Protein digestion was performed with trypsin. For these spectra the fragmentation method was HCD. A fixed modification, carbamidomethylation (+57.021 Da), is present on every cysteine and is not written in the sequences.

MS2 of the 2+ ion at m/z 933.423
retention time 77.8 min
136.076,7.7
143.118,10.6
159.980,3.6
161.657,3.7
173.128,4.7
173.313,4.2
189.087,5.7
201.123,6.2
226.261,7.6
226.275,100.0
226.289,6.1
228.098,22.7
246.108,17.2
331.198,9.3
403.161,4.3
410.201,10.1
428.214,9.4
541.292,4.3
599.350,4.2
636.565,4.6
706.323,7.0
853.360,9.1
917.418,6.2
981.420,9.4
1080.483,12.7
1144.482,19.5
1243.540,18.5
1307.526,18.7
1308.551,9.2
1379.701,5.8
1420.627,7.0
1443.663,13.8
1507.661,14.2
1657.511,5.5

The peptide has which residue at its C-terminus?
Lysine, i.e. K.

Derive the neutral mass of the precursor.
The m/z less the proton mass (1.00728), all multiplied by 2, is 1864.831 Da.

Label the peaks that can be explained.
228.098 b3-H2O, 1144.482 y9, 1243.540 y10-CH4SO, 246.108 b3, 1507.661 y12, 1443.663 y12-CH4SO, 1080.483 y9-CH4SO, 428.214 b5-H2O, 981.420 y8, 853.360 y7, 136.076 imm Y, 706.323 y6, 1420.627 y11, 917.418 y8-CH4SO, 189.087 b2

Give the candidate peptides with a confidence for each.
STGISLYYQM[+15.9949]TDDDLK (confident)

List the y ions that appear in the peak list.
y6, y7, y8, y9, y11 and y12.